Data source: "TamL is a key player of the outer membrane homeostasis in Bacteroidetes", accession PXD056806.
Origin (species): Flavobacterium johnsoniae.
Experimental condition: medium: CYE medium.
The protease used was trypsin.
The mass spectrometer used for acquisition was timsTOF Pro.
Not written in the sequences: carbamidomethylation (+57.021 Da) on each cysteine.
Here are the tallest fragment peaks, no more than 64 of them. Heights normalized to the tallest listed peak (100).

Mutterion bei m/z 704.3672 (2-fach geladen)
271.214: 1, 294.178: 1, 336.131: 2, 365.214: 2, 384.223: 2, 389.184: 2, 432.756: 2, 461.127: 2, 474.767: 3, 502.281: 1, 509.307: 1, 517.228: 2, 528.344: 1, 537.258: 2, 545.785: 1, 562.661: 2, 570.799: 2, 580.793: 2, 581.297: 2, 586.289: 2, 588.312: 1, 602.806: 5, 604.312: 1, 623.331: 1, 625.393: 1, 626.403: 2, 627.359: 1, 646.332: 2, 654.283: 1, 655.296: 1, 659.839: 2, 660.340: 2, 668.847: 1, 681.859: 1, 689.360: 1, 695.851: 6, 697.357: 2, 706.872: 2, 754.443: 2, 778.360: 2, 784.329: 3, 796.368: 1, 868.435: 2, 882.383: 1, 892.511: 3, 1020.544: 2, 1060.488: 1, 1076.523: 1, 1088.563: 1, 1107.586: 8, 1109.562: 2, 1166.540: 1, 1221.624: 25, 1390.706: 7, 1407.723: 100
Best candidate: KLGQVVEHESNPA, secure, 99%
Modified residues: none | Theoretical neutral mass: 1406.7154 Da | Error: +3.2 ppm | Matched intensity: 71% | Bonds covered: 9 of 12 | Species: Flavobacterium johnsoniae | Observed mass: 1406.720 Da | Peptide ends: one end was not made by the enzyme
Peak labels: 517.228 [y5], 654.283 [y6], 882.383 [y8], 1166.540 [y11], 625.393 [b6], 754.443 [b7], 1020.544 [b9], 1107.586 [b10], 1221.624 [b11], 659.839 [b12++], 509.307 [b5-NH3], 545.785 [b10-NH3++], 602.806 [b11-NH3++], 271.214 [a3], 695.851 [p-NH3++], 1407.723 [p], 384.223 [internal GQVV], 660.340 [b12++ 13C]